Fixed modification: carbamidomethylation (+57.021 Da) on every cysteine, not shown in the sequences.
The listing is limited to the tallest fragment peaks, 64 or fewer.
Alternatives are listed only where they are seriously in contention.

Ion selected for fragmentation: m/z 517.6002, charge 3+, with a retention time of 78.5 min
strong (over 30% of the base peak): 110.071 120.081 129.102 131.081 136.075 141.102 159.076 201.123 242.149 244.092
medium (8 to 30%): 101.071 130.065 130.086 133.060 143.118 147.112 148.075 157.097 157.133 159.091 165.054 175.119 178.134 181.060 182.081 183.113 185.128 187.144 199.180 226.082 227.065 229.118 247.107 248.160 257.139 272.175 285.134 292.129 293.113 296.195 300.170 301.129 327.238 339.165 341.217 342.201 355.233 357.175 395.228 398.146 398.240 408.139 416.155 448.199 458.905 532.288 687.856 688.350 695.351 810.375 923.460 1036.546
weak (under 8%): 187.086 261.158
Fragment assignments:
- 131.081: a2+
- 110.071: imm H
- 136.075: imm Y
- 120.081: imm F
- 129.102: y1-H2O+
- 159.076: b2+
- 101.071: imm Q
- 923.460: y7+
- 810.375: y6+
- 147.112: y1+
- 688.350: y11-NH3++
- 130.086: y1-NH3+
- 395.228: y3+
- 416.155: internal-DYH
- 695.351: y5+
- 342.201: internal-DLL
- 357.175: internal-QDL
- 1036.546: y8+
- 532.288: y4+
- 248.160: y2+
- 448.199: internal-YHF
- 687.856: y11-H2O++
ID: SAQDLLLDYHFTK (99%)
Mods: none
Molecular formula: C71H107N17O22
Monoisotopic mass: 1549.7777 Da
Explained intensity: 48%
Backbone bonds with an ion: 9 of 12
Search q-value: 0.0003
Neutral mass: 1549.779 Da
Order not shown by the fragments: S1-A2, Q3-L5

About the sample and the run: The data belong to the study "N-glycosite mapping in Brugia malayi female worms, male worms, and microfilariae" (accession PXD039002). Organism: Brugia malayi. The enzyme used for digestion was trypsin. Instrument = Q Exactive; fragmentation = HCD.